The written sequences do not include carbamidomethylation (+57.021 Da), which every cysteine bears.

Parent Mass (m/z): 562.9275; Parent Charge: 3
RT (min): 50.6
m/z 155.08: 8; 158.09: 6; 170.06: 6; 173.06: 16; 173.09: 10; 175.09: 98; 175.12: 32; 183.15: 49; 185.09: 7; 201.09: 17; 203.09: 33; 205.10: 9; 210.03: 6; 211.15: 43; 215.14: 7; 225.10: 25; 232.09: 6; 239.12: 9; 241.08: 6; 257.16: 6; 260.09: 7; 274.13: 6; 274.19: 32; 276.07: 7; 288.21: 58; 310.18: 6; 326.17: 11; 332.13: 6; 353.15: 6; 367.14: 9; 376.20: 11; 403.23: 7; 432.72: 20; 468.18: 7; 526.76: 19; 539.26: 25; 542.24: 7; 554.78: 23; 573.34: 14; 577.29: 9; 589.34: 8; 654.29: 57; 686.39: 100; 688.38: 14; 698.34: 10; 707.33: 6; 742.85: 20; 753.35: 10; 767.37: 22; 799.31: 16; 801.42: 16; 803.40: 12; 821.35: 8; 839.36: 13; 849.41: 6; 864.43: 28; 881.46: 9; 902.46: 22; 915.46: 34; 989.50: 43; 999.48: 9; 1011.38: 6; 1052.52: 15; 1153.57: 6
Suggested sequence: AMAEMTHNDPSVEVR (prob. 99%)
Theoretical neutral mass: 1685.7501 Da; Mass error: +6.2 ppm; Share of listed intensity explained: 41%; Cleavages seen: 11 of 14; Peptide ends: one end was not made by the enzyme; Residues whose order the peaks leave open: A1-M2, E4-M5, S11-V12
Annotation:
158.09 → y1-NH3
175.09 → a2
175.12 → y1
203.09 → b2
257.16 → y2-NH3
274.13 → b3
274.19 → y2
332.13 → int(MAE)
367.14 → int(HND)
403.23 → y3
468.18 → int(THND)
526.76 → y9^2
577.29 → y10^2
589.34 → y5
686.39 → y6
707.33 → y12^2
742.85 → y13^2
801.42 → y7
915.46 → y8
1052.52 → y9
1153.57 → y10

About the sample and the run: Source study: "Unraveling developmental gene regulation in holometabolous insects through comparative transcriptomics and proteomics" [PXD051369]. Organism(s): Bombyx mori. Sample conditions: material: whole animal; time: egg, freshly laid (white); stage: egg. The proteins underwent trypsin digestion. Fragment spectra were generated by HCD and measured on Orbitrap Exploris 480.